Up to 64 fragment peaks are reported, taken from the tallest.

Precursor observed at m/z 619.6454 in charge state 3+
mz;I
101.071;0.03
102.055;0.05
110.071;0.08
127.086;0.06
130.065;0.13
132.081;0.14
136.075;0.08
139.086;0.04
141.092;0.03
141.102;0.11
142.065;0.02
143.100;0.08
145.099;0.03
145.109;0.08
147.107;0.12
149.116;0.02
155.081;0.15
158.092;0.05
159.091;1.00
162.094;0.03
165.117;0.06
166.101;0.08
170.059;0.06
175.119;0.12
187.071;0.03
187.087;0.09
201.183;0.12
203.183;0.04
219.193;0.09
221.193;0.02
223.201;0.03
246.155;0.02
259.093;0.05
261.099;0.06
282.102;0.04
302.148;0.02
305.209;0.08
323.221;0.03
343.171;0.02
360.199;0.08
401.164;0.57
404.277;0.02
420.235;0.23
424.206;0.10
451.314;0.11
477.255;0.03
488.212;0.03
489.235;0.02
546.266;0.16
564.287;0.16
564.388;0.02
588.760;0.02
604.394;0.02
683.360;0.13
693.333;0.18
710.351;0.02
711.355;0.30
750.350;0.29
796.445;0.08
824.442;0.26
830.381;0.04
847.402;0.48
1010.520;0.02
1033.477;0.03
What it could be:
- (itraq8)-N(deam)GSFLWPGFGENAR (very strong, 99%)
Theoretical neutral mass: 1855.9160 Da
Precursor error: -0.9 ppm
Explained intensity: 63%
Bonds covered: 13 of 13
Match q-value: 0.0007
Taxon: Ctenopharyngodon idella
Residues the ladder does not order: none
Ions assigned:
immonium E 102.06
internal PG-CO 127.09
internal PG 155.08
y1-NH3 158.09
immonium W 159.09
y1 175.12
internal GE 187.07
y2 246.16
internal PGF 302.15
whole tag 305.21
y3-NH3 343.17
y3 360.20
b1 420.24
y8^2 424.21
b2 477.26
internal PGFGE 488.21
y4 489.24
y5 546.27
b3 564.29
a4 683.36
y6 693.33
y13-H2O^2 710.35
b4 711.36
y7 750.35
a5 796.45
b5 824.44
y8-NH3 830.38
y8 847.40
b6 1010.52
y9 1033.48

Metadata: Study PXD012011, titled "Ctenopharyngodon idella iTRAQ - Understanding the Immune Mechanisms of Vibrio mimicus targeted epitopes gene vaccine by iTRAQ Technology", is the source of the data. In terms of species, the sample is from Ctenopharyngodon idella. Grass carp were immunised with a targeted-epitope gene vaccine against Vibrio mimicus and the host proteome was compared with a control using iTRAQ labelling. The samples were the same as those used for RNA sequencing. The proteins underwent trypsin digestion. Mass spectrometer: Q Exactive.